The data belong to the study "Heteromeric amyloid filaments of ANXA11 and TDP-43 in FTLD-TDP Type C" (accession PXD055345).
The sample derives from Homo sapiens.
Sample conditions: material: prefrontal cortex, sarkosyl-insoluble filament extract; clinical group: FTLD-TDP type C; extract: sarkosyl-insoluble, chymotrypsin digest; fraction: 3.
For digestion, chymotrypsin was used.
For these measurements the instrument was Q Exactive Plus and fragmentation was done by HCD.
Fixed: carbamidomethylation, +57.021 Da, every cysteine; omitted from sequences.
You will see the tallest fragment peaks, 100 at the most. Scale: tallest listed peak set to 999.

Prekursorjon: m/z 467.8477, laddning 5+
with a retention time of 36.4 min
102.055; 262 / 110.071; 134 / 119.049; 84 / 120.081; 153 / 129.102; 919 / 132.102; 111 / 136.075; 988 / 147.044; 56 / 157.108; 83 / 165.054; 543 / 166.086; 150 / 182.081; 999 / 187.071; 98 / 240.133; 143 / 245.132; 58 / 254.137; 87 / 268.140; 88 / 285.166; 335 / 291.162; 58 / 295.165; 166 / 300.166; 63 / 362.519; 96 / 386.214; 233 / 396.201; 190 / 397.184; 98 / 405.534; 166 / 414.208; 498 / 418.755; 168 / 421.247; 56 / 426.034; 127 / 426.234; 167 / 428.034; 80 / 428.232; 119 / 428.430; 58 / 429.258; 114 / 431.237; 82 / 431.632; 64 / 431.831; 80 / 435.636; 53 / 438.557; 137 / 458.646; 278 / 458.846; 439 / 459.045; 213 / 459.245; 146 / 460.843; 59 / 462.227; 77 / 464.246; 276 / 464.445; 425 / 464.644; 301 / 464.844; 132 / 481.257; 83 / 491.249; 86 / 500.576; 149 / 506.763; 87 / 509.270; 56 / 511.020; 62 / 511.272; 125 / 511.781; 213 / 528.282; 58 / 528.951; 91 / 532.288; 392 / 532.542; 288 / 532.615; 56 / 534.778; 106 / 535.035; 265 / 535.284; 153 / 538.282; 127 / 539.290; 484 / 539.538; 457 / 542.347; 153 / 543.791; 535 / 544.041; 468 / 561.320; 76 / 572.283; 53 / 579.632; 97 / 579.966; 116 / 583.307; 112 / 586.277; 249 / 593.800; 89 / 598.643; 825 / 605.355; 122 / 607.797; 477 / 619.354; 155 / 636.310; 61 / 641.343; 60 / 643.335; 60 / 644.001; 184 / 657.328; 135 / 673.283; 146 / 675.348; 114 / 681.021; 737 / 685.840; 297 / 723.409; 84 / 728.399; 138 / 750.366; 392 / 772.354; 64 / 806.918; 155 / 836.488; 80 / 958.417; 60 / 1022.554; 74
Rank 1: RQEKGGSRGEEVGELSRGKLY
Estimated confidence: 0.99
Runners-up: none close
PTMs: none
Mass error: -0.8 ppm
Share of listed intensity explained: 50%
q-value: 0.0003
Precursor neutral mass: 2334.202 Da
Peaks accounted for:
102.055	Imm-E
136.075	Imm-Y
182.081	y1
187.071	internal-GE
268.140	b2-NH3
285.166	b2
291.162	b5-H2O 2+
295.165	y2
300.166	b5 2+
362.519	b10 3+
386.214	a3
396.201	b3-H2O
397.184	b3-NH3
405.534	b11 3+
414.208	b3
418.755	y7 2+
429.258	internal-SRGK
438.557	b12 3+
464.246	prec-H2O 5+
464.445	prec-NH3 5+
464.644	prec-NH3 5+ M+1
464.844	prec-NH3 5+ M+2
500.576	b14 3+
511.781	y9 2+
561.320	y10 2+
579.632	y16 3+
579.966	y16 3+ M+1
598.643	y17 3+
607.797	b11 2+
619.354	y5-NH3
641.343	y18 3+
657.328	b12 2+
681.021	b19 3+
685.840	b13 2+
723.409	y6
750.366	b14 2+
806.918	b15 2+
836.488	y7
1022.554	y9